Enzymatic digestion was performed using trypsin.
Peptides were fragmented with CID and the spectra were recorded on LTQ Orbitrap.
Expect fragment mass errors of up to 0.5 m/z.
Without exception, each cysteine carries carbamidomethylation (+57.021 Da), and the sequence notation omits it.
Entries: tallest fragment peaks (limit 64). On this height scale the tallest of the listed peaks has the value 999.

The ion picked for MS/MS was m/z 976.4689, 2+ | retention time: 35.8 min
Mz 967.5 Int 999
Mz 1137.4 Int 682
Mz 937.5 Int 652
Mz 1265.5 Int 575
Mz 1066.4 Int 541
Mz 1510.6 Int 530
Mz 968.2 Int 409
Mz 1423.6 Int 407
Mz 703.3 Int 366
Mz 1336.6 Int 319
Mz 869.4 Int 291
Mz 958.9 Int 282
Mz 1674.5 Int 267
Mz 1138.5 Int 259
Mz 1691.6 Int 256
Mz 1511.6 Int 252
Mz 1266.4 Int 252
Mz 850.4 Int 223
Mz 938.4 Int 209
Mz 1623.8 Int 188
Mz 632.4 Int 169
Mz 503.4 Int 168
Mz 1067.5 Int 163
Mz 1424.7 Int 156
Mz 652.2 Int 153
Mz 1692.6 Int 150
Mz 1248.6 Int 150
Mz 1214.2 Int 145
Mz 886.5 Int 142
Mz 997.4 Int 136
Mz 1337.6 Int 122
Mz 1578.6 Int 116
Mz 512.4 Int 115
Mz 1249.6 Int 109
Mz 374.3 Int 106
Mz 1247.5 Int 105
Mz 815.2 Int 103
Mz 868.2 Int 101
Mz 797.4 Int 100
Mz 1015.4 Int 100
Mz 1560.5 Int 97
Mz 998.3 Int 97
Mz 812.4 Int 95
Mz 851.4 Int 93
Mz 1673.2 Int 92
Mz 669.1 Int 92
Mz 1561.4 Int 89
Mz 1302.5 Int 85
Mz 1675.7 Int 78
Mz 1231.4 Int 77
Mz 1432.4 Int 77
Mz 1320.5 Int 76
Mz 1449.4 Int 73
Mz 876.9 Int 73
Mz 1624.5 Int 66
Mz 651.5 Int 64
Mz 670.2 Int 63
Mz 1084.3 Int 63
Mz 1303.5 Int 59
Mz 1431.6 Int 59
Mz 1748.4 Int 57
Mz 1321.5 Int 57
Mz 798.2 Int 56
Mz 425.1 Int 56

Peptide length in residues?
It contains 19 residues.

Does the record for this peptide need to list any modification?
None.

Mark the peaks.
  374.3 y4
  503.4 y5 +E
  632.4 y6 +E
  703.3 y7 +A
  850.4 y8 +F
  937.5 y9 +S
  1066.4 y10 +E
  1137.4 y11 +A
  1265.5 y12 +Q
  1336.6 y13 +A
  1423.6 y14 +S
  1510.6 y15 +S
  1623.8 y16 +I
  812.4 y16²⁺
  876.9 y17²⁺ +E
  1015.4 b10
  1249.6 b12 +SF
  1320.5 b13 +A
  1578.6 b15 +EE
  1247.5 y12-H2O
  1248.6 y12-NH3
  425.1 b4-NH3
  797.4 b8-H2O
  869.4 b9-NH3
  997.4 b10-H2O
  1084.3 b11-H2O
  1231.4 b12-H2O
  1302.5 b13-H2O
  1431.6 b14-H2O
  1432.4 b14-NH3
  669.1 b7-H2O or y13²⁺
  967.5 prec-H2O²⁺
  851.4 y8 13C
  938.4 y9 13C
  998.3 b10-H2O 13C
  1067.5 y10 13C
  1138.5 y11 13C
  1266.4 y12 13C
  1321.5 b13 13C
  1337.6 y13 13C
  1424.7 y14 13C
  1511.6 y15 13C

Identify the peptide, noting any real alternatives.
QAEISSAQAESFAEEIGGK
Conf.: 99%

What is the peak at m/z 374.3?
m/z 374.3 corresponds to y4, i.e. the last 4 residues (IGGK), charge 1+.

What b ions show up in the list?
b10, b12, b13 and b15.